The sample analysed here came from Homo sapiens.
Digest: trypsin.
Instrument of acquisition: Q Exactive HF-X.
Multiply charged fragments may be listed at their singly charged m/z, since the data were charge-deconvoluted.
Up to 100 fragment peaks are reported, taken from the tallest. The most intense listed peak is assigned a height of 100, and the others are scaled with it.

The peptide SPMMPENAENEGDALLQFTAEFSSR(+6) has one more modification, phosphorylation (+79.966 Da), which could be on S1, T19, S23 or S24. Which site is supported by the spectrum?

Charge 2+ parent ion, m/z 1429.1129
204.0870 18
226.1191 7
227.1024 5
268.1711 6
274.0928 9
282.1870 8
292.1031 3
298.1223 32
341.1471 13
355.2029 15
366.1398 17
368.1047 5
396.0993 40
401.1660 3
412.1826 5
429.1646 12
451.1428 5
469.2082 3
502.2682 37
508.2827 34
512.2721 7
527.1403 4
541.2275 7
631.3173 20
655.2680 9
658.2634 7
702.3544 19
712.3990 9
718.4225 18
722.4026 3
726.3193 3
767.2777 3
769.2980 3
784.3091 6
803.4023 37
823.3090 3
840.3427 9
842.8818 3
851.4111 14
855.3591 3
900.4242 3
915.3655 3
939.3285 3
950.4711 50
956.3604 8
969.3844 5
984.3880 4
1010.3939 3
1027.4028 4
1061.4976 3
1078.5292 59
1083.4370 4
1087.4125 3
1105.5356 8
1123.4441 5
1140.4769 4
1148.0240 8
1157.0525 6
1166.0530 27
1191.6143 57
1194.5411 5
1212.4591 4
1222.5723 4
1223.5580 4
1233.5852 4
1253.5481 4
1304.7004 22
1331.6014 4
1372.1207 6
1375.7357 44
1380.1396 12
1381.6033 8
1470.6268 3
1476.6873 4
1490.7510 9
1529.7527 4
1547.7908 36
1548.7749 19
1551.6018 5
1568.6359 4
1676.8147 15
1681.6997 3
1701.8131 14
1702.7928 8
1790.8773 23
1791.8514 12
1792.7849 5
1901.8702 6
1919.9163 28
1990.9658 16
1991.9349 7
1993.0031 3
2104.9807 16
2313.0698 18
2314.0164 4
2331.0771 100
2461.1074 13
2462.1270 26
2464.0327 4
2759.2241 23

y9 at 1078.5292, y10 at 1191.6143 and y21 at 2331.0771 can be matched with the modification on S1, but not with it on T19. S1 fits y9 at 1078.5292, y10 at 1191.6143 and y21 at 2331.0771; the alternative, S23, fails to. There is a fit between y9 at 1078.5292, y10 at 1191.6143 and y21 at 2331.0771 and S1, and none between y9 at 1078.5292, y10 at 1191.6143 and y21 at 2331.0771 and S24. S1 is the modified position, so the peptide reads S(ph)PMMPENAENEGDALLQFTAEFSSR(+6).

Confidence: secure, 99%
Fragment ions: PE internal 227.1024, y2 268.1711, b3-H3PO4 298.1223, PEN internal 341.1471, y3 355.2029, a3 368.1047, b3 396.0993, PENA internal 412.1826, b4-H3PO4 429.1646, y4 502.2682, b4 527.1403, PENAE internal 541.2275, y5 631.3173, b6-H3PO4 655.2680, y6 702.3544, b7-H3PO4 769.2980, y7 803.4023, b8-H3PO4 840.3427, y8 950.4711, b9-H3PO4 969.3844, y9-NH3 1061.4976, y9 1078.5292, b10-H3PO4 1083.4370, y21-H2O++ 1157.0525, y21++ 1166.0530, y10 1191.6143, b11-H3PO4 1212.4591, y22-H2O++ 1222.5723, y11 1304.7004, y12 1375.7357, precursor-H3PO4++ 1380.1396, y13 1490.7510, y14-H2O 1529.7527, y14 1547.7908, b15-H3PO4 1568.6359, y15 1676.8147, y16 1790.8773, y17 1919.9163, y18 1990.9658, y19 2104.9807, y21-H2O 2313.0698, y21 2331.0771, y22 2462.1270